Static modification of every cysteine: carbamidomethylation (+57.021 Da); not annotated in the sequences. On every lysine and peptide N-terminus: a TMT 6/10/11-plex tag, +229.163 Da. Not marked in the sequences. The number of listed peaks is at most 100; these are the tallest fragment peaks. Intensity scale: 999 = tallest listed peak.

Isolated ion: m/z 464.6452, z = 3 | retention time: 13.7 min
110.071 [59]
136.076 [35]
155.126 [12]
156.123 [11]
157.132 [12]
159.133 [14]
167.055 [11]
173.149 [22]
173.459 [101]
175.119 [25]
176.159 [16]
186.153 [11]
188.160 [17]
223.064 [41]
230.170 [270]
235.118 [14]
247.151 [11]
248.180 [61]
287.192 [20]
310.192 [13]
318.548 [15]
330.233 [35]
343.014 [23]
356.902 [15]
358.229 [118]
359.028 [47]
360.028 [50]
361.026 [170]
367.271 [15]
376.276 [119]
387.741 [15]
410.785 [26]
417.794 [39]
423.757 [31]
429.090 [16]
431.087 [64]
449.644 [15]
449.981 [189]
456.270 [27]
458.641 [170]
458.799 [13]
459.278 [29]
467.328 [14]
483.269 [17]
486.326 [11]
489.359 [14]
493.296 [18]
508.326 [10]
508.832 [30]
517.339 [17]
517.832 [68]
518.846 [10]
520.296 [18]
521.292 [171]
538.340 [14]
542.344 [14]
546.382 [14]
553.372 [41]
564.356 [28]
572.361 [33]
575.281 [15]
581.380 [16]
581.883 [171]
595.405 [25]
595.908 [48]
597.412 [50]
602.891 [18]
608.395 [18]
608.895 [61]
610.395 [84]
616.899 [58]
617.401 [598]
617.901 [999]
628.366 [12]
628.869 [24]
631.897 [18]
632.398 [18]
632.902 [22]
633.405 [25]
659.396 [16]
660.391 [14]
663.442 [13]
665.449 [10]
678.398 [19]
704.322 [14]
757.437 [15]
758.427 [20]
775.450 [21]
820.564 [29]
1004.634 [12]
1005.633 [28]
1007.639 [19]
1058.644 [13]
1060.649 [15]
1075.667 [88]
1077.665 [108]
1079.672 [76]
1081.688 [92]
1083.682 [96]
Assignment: GATISKK
ID confidence: probable, 90%
Could also be: -
Elemental formula: C54[13C]12H117N12[15N]3O16 | Calculated mass: 1390.9116 Da | Error: +1.5 ppm | Bond coverage: 6 of 6 | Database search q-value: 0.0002 | Organism: Homo sapiens | Measured neutral mass: 1390.914 Da | Residues whose order the peaks leave open: none
Identified fragments: 376.276 is y1, 367.271 is y2++, 820.564 is y3, 410.785 is y3++, 467.328 is y4++, 553.372 is y6++, 287.192 is b1, 358.229 is b2, 459.278 is b3, 572.361 is b4, 659.396 is b5, 508.832 is b6++, 330.233 is a2, 458.641 is precursor-H2O+++, 230.170 is whole tag

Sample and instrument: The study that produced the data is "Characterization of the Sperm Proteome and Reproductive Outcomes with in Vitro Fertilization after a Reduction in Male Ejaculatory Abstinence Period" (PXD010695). Sample organism: Homo sapiens. The sample: material: sperm from semen; clinical group: normal. Protease for the digest: trypsin. These are HCD spectra acquired on Orbitrap Fusion.